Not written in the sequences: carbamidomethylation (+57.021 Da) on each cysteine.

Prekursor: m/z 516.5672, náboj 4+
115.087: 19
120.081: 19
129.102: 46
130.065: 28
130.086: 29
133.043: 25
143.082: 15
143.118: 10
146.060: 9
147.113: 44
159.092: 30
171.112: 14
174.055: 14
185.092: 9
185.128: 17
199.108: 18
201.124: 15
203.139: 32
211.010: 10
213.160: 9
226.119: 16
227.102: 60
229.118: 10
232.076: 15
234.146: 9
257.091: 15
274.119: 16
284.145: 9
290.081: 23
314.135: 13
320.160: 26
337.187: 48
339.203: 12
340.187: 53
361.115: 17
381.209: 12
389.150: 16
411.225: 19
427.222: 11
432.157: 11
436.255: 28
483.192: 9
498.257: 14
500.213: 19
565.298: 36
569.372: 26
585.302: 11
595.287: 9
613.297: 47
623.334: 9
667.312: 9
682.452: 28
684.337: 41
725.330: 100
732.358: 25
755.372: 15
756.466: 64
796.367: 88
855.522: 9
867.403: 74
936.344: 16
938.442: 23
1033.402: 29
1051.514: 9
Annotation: 129.102 y1-H2O, 130.086 y1-NH3, 147.113 y1, 569.372 b5, 682.452 b6, 756.466 y7, 855.522 y8
What it could be:
1. KIVDILVEQGIVPGIKVDK, probability 90%
Calculated monoisotopic mass: 2062.2402 Da; Error: -0.2 ppm; Bond coverage: 5 of 18; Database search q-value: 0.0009; Measured neutral mass: 2062.240 Da; Order not shown by the fragments: K1-I5, V7-I11, P13-D18

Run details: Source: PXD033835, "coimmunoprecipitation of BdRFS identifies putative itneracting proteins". The origin of the sample is Brachypodium distachyon. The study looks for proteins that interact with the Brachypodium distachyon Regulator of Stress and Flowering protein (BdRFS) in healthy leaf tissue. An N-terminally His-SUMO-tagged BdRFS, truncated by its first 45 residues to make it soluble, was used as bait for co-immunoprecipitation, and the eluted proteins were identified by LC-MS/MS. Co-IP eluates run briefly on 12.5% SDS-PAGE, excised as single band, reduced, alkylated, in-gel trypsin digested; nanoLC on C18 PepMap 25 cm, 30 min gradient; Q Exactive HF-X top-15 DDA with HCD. Protease for the digest: trypsin. Fragment peaks have been charge-reduced to 1+ wherever their charge could be determined.